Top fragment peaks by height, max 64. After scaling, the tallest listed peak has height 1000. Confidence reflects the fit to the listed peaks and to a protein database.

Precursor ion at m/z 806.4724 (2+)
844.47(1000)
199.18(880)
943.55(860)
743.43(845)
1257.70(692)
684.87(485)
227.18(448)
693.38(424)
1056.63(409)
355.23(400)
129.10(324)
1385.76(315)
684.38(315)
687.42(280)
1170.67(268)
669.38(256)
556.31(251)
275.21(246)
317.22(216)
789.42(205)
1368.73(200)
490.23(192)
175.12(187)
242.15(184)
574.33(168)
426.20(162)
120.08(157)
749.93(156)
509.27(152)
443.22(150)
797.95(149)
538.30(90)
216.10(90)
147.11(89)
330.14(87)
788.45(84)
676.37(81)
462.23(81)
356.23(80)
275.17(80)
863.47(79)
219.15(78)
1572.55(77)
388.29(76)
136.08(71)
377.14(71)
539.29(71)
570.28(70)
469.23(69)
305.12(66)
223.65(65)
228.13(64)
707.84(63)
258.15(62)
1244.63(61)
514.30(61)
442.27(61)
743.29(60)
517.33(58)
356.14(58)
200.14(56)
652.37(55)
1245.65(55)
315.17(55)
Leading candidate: IIQSNLVTPEEIKK
Match probability: 99%
Precursor mass error: +3.7 ppm
Explained intensity: 77%
Cleavages seen: 12 of 13
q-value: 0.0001
From protein: Pyruvate dehydrogenase E1 component subunit alpha (PSYICH_LOCUS2013, A0A9P0CGI7)
Position in protein: 323-336
Residues the ladder does not order: P9-E10
Labelled peaks: y1-H2O = 129.10 | y1 = 147.11 | a2 = 199.18 | int. NL-CO = 200.14 | int. QS = 216.10 | b2 = 227.18 | int. NL = 228.13 | int. IQ = 242.15 | y2 = 275.21 | int. SNL = 315.17 | int. QSN = 330.14 | b3 = 355.23 | int. PEE = 356.14 | y3 = 388.29 | b4 = 442.27 | int. IQSN = 443.22 | int. PEEI = 469.23 | y4 = 517.33 | b5-H2O = 538.30 | b5-NH3 = 539.29 | b5 = 556.31 | b6-NH3 = 652.37 | b6 = 669.38 | y12-H2O++ = 684.38 | y12-NH3++ = 684.87 | y12++ = 693.38 | y6 = 743.43 | y13++ = 749.93 | parent-NH3++ = 797.95 | y7 = 844.47 | y8 = 943.55 | y9 = 1056.63 | y10 = 1170.67 | y11 = 1257.70 | y12-NH3 = 1368.73 | y12 = 1385.76

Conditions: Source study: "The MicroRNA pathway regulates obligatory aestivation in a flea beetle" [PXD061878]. The origin of the sample is Psylliodes chrysocephalus. Experimental condition: material: whole body, adult females (pool of 4). The digesting enzyme was trypsin. Peptides were fragmented with HCD and the spectra were recorded on Q Exactive.